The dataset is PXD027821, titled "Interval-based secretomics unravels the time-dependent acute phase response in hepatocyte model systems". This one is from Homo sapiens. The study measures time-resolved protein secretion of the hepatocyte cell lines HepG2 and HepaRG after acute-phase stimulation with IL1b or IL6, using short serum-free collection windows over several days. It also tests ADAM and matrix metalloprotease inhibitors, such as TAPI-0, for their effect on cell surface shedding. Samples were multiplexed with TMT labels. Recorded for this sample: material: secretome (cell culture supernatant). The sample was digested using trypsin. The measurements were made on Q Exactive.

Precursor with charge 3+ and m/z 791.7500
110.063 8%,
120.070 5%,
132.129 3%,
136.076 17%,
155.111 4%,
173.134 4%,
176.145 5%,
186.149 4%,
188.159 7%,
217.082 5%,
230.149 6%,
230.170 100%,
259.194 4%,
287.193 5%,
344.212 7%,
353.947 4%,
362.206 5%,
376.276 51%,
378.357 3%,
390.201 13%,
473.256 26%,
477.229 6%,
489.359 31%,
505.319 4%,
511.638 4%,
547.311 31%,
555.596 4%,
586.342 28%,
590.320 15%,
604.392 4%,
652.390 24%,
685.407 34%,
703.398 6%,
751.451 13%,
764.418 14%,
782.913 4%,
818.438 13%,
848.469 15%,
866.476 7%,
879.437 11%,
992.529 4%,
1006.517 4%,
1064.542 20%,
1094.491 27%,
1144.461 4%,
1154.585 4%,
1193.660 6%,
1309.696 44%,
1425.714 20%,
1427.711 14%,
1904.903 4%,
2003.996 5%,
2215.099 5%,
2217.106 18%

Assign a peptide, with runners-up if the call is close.
(+229.16)-GGELVYTDSEARDVFEK(+229.16) (99%)

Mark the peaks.
230.17 cleaved tag, 376.28 y1, 1309.70 y9, 685.41 b5, 547.31 y7(2+), 586.34 b4, 473.26 b3, 652.39 y3, 1064.54 b8, 136.08 imm(Y), 848.47 b6, 751.45 y4, 866.48 y5, 344.21 b2, 217.08 internal TD, 287.19 b1, 505.32 y2, 1006.52 y15-18(2+), 259.19 a1